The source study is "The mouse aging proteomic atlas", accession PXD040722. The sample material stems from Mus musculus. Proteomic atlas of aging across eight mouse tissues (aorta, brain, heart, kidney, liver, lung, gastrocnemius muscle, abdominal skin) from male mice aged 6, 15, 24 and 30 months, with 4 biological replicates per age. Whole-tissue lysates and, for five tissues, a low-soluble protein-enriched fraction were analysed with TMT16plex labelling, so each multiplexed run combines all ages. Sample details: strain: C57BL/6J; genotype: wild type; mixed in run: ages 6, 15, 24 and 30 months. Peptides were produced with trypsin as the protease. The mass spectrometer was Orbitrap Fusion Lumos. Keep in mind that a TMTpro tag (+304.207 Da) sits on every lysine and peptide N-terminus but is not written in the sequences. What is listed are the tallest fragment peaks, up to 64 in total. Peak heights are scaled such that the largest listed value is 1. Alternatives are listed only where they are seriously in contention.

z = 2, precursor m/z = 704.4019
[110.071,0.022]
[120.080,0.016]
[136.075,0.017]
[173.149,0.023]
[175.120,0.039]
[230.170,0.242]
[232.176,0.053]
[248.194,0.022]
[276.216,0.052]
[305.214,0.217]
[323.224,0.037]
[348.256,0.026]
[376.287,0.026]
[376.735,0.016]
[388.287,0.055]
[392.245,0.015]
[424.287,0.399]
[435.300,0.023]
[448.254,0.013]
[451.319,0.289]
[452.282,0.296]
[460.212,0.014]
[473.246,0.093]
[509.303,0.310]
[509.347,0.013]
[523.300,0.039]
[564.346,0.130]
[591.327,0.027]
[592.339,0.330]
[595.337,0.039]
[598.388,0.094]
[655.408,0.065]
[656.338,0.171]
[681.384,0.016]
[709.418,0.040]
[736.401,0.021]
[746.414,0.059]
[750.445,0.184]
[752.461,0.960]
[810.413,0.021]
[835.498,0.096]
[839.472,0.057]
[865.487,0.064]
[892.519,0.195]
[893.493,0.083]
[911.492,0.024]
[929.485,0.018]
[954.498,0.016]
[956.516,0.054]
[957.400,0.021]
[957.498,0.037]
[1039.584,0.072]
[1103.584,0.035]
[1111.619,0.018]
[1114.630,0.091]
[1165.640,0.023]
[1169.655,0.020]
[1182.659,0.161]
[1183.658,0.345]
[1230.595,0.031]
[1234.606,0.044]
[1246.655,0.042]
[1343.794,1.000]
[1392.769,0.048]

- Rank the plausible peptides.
  FGM[Oxidation]PGFK (99%)

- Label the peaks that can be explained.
  451.32 = y1; 598.39 = y2; 655.41 = y3; 752.46 = y4; 376.74 = y4++; 956.52 = y6; 452.28 = b1; 509.30 = b2; 656.34 = b3; 810.41 = b5; 835.50 = y5-CH4SO; 892.52 = y6-CH4SO; 592.34 = b3-CH4SO; 746.41 = b5-CH4SO; 424.29 = a1; 120.08 = imm. F; 305.21 = whole tag

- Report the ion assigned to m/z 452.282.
  m/z 452.282: b1, the first residue (F), charge 1+.